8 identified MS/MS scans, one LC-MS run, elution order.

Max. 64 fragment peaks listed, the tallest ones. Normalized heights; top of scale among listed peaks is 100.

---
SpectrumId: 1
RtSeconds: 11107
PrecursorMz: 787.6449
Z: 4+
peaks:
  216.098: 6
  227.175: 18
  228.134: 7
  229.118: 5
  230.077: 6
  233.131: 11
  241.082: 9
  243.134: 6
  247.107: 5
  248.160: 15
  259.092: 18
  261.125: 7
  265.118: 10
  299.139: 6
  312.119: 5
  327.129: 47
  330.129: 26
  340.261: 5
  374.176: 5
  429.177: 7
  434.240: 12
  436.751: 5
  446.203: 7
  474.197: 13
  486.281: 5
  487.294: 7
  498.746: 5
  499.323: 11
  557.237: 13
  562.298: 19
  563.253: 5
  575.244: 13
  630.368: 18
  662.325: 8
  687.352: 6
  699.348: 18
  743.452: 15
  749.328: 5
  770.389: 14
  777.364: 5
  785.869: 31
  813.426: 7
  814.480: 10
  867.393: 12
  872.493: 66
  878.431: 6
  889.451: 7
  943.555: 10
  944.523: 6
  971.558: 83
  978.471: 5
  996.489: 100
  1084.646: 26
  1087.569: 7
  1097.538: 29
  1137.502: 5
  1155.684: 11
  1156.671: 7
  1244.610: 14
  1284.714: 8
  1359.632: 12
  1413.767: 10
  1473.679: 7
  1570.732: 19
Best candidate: KLTGVMLEVIAEEYPNDFTPEAHGAWTK isolated at M+1, probability 99%
Calculated mass: 3145.5430 Da
Matched intensity: 81%
Peaks accounted for: int EV at 229.118, int ND at 230.077, int YP-CO at 233.131, int EE-H2O at 241.082, int LE at 243.134, y2 at 248.160, int EE at 259.092, int YP at 261.125, int AEE-H2O at 312.119, int PND at 327.129, int AEE at 330.129, int MLE at 374.176, y3 at 434.240, b8 2+ at 436.751, int PNDF at 474.197, b9 2+ at 486.281, y9 2+ at 498.746, b5 at 499.323, y5 at 562.298, int PNDFT at 575.244, b6 at 630.368, y6 at 699.348, b7 at 743.452, y7 at 770.389, y14-NH3 2+ at 777.364, y14 2+ at 785.869, y15 2+ at 867.393, b8 at 872.493, b9 at 971.558, y9-H2O at 978.471, y9 at 996.489, b10 at 1084.646, y10 at 1097.538, b11 at 1155.684, y11 at 1244.610, b12 at 1284.714, y12 at 1359.632, b13 at 1413.767, y13 at 1473.679, y14 at 1570.732

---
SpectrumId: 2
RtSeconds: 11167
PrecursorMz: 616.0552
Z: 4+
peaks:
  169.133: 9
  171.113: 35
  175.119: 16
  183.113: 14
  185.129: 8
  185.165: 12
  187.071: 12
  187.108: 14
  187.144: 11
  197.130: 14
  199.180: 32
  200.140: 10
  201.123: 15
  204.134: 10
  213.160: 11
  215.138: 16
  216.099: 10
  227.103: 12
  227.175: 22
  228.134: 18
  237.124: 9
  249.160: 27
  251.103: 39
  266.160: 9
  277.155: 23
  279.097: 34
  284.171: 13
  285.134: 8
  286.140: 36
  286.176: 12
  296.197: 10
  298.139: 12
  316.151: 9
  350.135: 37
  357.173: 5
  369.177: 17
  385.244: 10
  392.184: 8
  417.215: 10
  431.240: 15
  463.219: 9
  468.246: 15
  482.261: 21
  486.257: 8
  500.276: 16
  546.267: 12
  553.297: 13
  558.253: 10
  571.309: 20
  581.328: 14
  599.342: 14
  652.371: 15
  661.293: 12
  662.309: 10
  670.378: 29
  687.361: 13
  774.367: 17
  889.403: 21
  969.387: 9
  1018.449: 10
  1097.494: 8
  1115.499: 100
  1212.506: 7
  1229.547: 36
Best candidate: VADVTLAVADYINPEDLDDFHK isolated at M+1, probability 99%
Calculated mass: 2459.1856 Da
Matched intensity: 48%
Peaks accounted for: b2 at 171.113, y2-H2O at 266.160, y2 at 284.171, b3 at 286.140, int TLA at 286.176, int DVT-H2O at 298.139, int DVT at 316.151, int ADY at 350.135, int VTLA at 385.244, int DYI at 392.184, y3 at 431.240, int ADYI at 463.219, b5-H2O at 468.246, b5 at 486.257, y4 at 546.267, y9 2+ at 558.253, b6-H2O at 581.328, b6 at 599.342, b7-H2O at 652.371, y5 at 661.293, b7 at 670.378, y7 at 889.403, y8 at 1018.449, y9-H2O at 1097.494, y9 at 1115.499, y10-NH3 at 1212.506, y10 at 1229.547

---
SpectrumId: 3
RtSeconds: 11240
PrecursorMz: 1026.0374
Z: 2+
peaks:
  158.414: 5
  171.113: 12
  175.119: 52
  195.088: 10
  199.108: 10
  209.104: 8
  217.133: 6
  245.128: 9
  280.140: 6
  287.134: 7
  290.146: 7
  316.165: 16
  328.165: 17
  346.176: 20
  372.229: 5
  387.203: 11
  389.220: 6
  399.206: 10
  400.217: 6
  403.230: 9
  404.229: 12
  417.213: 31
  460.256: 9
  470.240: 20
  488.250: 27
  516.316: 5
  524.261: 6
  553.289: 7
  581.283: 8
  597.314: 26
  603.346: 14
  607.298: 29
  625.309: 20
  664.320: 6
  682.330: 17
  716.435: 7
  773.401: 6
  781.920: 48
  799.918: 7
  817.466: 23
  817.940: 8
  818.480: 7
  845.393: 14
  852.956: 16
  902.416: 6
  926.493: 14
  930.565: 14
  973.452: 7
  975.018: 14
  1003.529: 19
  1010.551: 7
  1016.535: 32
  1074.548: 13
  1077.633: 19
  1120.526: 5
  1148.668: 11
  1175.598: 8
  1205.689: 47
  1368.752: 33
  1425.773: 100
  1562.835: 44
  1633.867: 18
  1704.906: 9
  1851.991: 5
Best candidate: TPFAAHGYGAFLTLSILDR isolated at M+1, probability 99%
Calculated mass: 2049.0684 Da
Matched intensity: 87%
Peaks accounted for: a2 at 171.113, y1 at 175.119, int HG at 195.088, b2 at 199.108, int AH at 209.104, int PF-CO at 217.133, int PF at 245.128, int AAH at 280.140, y2 at 290.146, int PFA at 316.165, b3-H2O at 328.165, b3 at 346.176, int PFAA at 387.203, a4 at 389.220, b4-H2O at 399.206, y3 at 403.230, b4 at 417.213, a5 at 460.256, b5-H2O at 470.240, b5 at 488.250, y4 at 516.316, int PFAAH at 524.261, int PFAAHG at 581.283, a6 at 597.314, y5 at 603.346, b6-H2O at 607.298, b6 at 625.309, b7-H2O at 664.320, b7 at 682.330, y6 at 716.435, y14-NH3 2+ at 773.401, y14 2+ at 781.920, b8 at 845.393, y16 2+ at 852.956, b9 at 902.416, y17 2+ at 926.493, y8 at 930.565, b10 at 973.452, y18 2+ at 975.018, prec-H2O 2+ at 1016.535, y9 at 1077.633, b11 at 1120.526, y10 at 1148.668, y11 at 1205.689, y12 at 1368.752, y13 at 1425.773, y14 at 1562.835, y15 at 1633.867, y16 at 1704.906, y17 at 1851.991

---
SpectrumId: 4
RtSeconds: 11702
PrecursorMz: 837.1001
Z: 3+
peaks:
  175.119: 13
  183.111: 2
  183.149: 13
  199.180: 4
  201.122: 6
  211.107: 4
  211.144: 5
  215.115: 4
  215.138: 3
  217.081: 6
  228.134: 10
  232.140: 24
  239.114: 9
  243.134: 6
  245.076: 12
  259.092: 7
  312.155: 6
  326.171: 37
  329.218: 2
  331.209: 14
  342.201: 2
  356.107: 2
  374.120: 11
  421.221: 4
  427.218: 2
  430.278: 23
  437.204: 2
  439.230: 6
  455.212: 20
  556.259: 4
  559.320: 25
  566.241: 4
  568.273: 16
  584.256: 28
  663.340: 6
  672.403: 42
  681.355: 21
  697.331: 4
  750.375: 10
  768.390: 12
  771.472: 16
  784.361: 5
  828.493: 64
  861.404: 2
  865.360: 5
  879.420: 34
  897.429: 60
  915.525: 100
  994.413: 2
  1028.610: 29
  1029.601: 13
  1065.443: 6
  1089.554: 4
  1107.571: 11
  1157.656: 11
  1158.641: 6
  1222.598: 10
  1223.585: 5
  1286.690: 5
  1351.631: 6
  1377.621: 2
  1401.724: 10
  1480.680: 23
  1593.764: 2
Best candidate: HTTVELSEPLDEEISGVIEVVGR isolated at M+1, probability 99%
Calculated mass: 2507.2755 Da
Matched intensity: 90%
Peaks accounted for: y1 at 175.119, int TV-H2O at 183.111, int PL-CO at 183.149, int TV at 201.122, int PL at 211.144, y2-NH3 at 215.115, int EL-CO at 215.138, int SE at 217.081, y2 at 232.140, b2 at 239.114, int EL at 243.134, int DE at 245.076, int EE at 259.092, int PLD at 326.171, y3 at 331.209, int VEL at 342.201, int DEE-H2O at 356.107, int DEE at 374.120, b4-H2O at 421.221, int LSEP at 427.218, y4 at 430.278, b4 at 439.230, int EPLD at 455.212, y5 at 559.320, b5 at 568.273, int PLDEE at 584.256, b6-H2O at 663.340, y6 at 672.403, b6 at 681.355, b7-H2O at 750.375, b7 at 768.390, y7 at 771.472, y8 at 828.493, b8-H2O at 879.420, b8 at 897.429, y9 at 915.525, y10 at 1028.610, b20 2+ at 1089.554, b10 at 1107.571, y11 at 1157.656, b11 at 1222.598, y12 at 1286.690, b12 at 1351.631, y13 at 1401.724, b13 at 1480.680, b14 at 1593.764

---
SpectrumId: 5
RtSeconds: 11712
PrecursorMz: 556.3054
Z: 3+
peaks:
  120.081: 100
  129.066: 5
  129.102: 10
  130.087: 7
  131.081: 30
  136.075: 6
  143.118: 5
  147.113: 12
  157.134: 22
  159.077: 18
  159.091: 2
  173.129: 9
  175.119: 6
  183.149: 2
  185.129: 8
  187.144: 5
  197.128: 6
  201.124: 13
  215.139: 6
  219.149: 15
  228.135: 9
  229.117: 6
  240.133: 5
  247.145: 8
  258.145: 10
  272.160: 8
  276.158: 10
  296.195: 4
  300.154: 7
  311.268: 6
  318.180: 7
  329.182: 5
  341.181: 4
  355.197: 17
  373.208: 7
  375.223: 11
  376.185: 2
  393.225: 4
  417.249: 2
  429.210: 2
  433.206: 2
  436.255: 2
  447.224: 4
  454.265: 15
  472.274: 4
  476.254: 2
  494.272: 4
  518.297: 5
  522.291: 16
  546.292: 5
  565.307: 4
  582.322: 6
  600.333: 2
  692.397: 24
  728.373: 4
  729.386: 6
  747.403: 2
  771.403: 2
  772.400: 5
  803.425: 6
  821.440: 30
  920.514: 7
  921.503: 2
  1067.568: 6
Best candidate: SALTVQFVQ(+0.98)GIFVEK, probability 99%
Calculated mass: 1665.8978 Da
Matched intensity: 85%
Peaks accounted for: imm. F at 120.081, y1-H2O at 129.102, y1-NH3 at 130.087, a2 at 131.081, y1 at 147.113, int AL-CO at 157.134, b2 at 159.077, int TV-CO at 173.129, int AL at 185.129, int LT-CO at 187.144, int LT-H2O at 197.128, int TV at 201.124, int LT at 215.139, int FV-CO at 219.149, int VQ at 228.135, int VQ(+0.98) at 229.117, int FV at 247.145, y2-H2O at 258.145, b3 at 272.160, y2 at 276.158, int Q(+0.98)GI at 300.154, int GIF at 318.180, int TVQ at 329.182, b4-H2O at 355.197, b4 at 373.208, y3 at 375.223, int FVQ(+0.98) at 376.185, int GIFV at 417.249, int FVQ(+0.98)G at 433.206, int Q(+0.98)GIF at 447.224, b5-H2O at 454.265, b5 at 472.274, y4 at 522.291, b6-H2O at 582.322, b6 at 600.333, y6 at 692.397, b7-H2O at 729.386, b7 at 747.403, y7-H2O at 803.425, y7 at 821.440, y8 at 920.514, y9 at 1067.568

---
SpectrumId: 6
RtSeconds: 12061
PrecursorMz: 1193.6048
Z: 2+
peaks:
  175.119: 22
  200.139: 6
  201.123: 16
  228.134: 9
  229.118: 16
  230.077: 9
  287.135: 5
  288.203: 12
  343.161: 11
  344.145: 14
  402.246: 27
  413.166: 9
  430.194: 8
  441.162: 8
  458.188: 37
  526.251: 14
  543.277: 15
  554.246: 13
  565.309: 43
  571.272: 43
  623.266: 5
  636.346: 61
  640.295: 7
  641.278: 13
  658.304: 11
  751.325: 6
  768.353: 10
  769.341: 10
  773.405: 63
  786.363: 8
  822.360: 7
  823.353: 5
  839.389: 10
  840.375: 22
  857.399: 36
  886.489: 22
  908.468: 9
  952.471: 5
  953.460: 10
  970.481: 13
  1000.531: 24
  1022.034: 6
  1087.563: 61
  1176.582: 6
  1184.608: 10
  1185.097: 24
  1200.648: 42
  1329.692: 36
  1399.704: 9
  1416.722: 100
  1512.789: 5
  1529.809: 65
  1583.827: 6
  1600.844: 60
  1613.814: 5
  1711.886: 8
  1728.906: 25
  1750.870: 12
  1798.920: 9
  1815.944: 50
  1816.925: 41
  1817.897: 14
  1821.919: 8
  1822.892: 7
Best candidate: N(+0.98)LDNLSQALSELSNLHAYNLR, probability 95%
Calculated mass: 2385.1925 Da
Matched intensity: 91%
Peaks accounted for: y1 at 175.119, int NL-CO at 200.139, a2 at 201.123, int NL at 228.134, b2 at 229.118, int DN at 230.077, int SQA at 287.135, y2 at 288.203, int LDN at 343.161, b3 at 344.145, y3 at 402.246, a4 at 430.194, b4-NH3 at 441.162, b4 at 458.188, a5 at 543.277, b5-NH3 at 554.246, y4 at 565.309, b5 at 571.272, y5 at 636.346, b6-H2O at 640.295, b6-NH3 at 641.278, b6 at 658.304, b7-H2O at 768.353, b7-NH3 at 769.341, y6 at 773.405, b7 at 786.363, b8-H2O at 839.389, b8-NH3 at 840.375, b8 at 857.399, y7 at 886.489, y16 2+ at 908.468, b9-H2O at 952.471, b9-NH3 at 953.460, b9 at 970.481, y8 at 1000.531, y18 2+ at 1022.034, y9 at 1087.563, prec-H2O 2+ at 1184.608, prec-NH3 2+ at 1185.097, y10 at 1200.648, y11 at 1329.692, y12-NH3 at 1399.704, y12 at 1416.722, y13-NH3 at 1512.789, y13 at 1529.809, y14-NH3 at 1583.827, y14 at 1600.844, b15 at 1613.814, y15-NH3 at 1711.886, y15 at 1728.906, b16 at 1750.870, y16-NH3 at 1798.920, y16 at 1815.944

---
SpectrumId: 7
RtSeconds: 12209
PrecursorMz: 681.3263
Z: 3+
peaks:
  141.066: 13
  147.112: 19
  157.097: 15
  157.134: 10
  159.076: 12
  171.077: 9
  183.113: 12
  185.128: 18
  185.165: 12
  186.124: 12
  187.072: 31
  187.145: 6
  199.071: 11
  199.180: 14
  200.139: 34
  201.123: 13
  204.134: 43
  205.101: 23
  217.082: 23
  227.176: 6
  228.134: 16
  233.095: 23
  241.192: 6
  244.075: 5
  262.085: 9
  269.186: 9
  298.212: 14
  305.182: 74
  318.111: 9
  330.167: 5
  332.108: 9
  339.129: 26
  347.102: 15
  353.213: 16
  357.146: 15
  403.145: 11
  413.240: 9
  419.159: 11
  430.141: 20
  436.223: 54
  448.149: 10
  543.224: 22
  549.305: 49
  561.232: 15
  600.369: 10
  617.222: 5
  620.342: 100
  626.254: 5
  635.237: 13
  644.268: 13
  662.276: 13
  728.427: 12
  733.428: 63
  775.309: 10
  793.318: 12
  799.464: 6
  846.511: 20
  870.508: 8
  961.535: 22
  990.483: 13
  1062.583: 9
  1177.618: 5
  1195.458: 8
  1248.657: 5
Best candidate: ADC(+57.02)TITMADTDLLALMTGK isolated at M+1, probability 99%
Calculated mass: 2039.9578 Da
Matched intensity: 76%
Peaks accounted for: y1 at 147.112, int LA-CO at 157.134, a2 at 159.076, int LA at 185.128, y2-H2O at 186.124, b2 at 187.072, int DT-H2O at 199.071, int LL-CO at 199.180, y2 at 204.134, int TM-CO at 205.101, int DT at 217.082, int LL at 227.176, int TM at 233.095, int C(+57.02)T-H2O at 244.075, int C(+57.02)T at 262.085, int LLA at 298.212, y3 at 305.182, int MAD at 318.111, int TDL at 330.167, int DTD at 332.108, b3 at 347.102, int ADTD at 403.145, int DLLA at 413.240, int TMAD at 419.159, b4-H2O at 430.141, y4 at 436.223, b4 at 448.149, b5-H2O at 543.224, y5 at 549.305, b5 at 561.232, y6 at 620.342, b6-H2O at 644.268, b6 at 662.276, y7 at 733.428, b7-H2O at 775.309, b7 at 793.318, y8 at 846.511, y9 at 961.535, y10 at 1062.583, y11 at 1177.618, b11 at 1195.458, y12 at 1248.657

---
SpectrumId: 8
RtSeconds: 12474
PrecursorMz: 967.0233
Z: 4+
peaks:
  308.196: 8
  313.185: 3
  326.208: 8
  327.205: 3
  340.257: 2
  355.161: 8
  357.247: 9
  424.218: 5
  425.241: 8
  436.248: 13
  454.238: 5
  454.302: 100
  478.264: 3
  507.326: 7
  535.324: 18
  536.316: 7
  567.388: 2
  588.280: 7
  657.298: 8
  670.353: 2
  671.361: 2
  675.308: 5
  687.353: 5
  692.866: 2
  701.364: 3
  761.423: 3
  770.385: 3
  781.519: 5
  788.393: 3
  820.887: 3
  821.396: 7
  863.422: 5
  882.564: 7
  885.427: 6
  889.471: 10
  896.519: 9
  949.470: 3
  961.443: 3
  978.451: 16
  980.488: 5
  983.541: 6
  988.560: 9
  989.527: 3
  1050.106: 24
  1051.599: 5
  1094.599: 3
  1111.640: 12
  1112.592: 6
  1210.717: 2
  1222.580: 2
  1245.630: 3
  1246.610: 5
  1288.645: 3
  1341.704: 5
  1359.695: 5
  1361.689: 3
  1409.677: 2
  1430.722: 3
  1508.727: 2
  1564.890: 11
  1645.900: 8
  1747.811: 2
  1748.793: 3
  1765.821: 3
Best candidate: ISSSFNNLDPFGTGQSLPPLQVPEQVTQTTLIPPLK isolated at M+1, probability 90%
Calculated mass: 3863.0357 Da
Matched intensity: 53%
Peaks accounted for: int LPP at 308.196, int PEQ at 355.161, y3 at 357.247, y4 at 454.302, int PPLQV at 535.324, y5 at 567.388, int PFGTGQ at 588.280, y7 at 781.519, b8 at 863.422, y8 at 882.564, y16 2+ at 896.519, b9 at 978.451, y19 2+ at 1050.106, y11 at 1210.717, b11 at 1222.580, y14 at 1564.890, b17-H2O at 1747.811, b17-NH3 at 1748.793, b17 at 1765.821

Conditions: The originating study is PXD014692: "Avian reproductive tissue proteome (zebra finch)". The sample was obtained from Taeniopygia guttata. The study characterises the germline-restricted chromosome (GRC) of the zebra finch and tests whether GRC-linked gene paralogs are translated. Testes from seven males and ovaries from two females were analysed by gel-fractionated shotgun proteomics, searching for peptides specific to GRC-linked versus autosomal paralogs. Sample details: run type: fraction series; extract: RIPA buffer protein extract, SDS-PAGE in-gel tryptic digest. The digesting enzyme was trypsin. The instrument was Q Exactive, and the fragmentation method was HCD.